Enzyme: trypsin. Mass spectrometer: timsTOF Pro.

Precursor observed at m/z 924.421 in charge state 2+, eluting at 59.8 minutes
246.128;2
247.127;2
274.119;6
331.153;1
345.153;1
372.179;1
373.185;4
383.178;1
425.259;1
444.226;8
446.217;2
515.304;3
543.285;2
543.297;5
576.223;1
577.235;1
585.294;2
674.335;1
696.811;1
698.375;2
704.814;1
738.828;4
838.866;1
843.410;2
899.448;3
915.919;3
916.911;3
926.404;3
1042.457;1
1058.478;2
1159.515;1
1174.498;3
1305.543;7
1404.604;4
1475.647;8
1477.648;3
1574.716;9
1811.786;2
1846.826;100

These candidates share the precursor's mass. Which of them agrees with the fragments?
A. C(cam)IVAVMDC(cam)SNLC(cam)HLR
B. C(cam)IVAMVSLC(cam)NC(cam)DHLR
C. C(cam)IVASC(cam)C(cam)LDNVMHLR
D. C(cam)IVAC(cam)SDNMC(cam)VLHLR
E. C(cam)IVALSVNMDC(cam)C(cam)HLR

A: C(cam)IVAVMDC(cam)SNLC(cam)HLR.

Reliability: firm, 99%
Assigned peaks: y13 (1574.716) | b4 (444.226) | y12 (1475.647) | y10 (1305.543) | b2 (274.119) | b5 (543.297) | b3 (373.185) | y11 (1404.604) | y7 (899.448) | precursor-NH3^2 (915.919) | y9 (1174.498) | y4 (585.294) | a2 (246.128) | y5 (698.375) | b6 (674.335) | y3 (425.259) | y8-NH3 (1042.457)